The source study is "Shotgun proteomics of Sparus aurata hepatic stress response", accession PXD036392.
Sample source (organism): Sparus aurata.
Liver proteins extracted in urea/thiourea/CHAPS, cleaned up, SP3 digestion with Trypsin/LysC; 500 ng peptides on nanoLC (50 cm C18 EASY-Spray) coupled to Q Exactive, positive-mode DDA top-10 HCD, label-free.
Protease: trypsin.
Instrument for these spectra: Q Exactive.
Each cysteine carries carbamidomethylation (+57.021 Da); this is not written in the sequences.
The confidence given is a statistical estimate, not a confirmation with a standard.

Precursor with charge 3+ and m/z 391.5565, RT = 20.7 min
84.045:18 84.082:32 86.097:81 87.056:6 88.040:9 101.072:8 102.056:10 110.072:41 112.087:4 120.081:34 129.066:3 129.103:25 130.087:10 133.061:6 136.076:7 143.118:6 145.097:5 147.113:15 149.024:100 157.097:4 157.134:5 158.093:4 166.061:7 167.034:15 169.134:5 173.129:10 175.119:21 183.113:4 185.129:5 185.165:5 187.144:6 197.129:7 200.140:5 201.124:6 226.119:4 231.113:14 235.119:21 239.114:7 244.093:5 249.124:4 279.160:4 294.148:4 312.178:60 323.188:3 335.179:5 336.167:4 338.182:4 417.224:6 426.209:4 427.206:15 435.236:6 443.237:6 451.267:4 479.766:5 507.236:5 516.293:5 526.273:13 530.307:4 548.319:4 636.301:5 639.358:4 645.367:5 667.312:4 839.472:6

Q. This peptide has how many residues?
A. Residue count: 10.

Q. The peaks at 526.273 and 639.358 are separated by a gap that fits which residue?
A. Gap of 113.085 observed, consistent with residue mass 113.084 for leucine or isoleucine (L/I).

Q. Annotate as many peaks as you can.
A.
86.10 immonium L/I
88.04 immonium D
110.07 immonium H
112.09 immonium R-NH3
158.09 y1-NH3
169.13 a2
175.12 y1
197.13 b2
312.18 y2
336.17 int(PHT)
338.18 int(HTV)
417.22 b4-H2O
427.21 y3
435.24 b4
451.27 int(HTVI)
479.77 y8-H2O²⁺
516.29 b5-H2O
526.27 y4
548.32 int(PHTVI)
639.36 y5
839.47 y7

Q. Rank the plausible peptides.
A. VPHTVIVDHR (99%)

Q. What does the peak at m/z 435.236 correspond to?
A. That peak, m/z 435.236, is b4: the first 4 residues (VPHT), charge 1+.

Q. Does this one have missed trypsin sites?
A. Count: 0.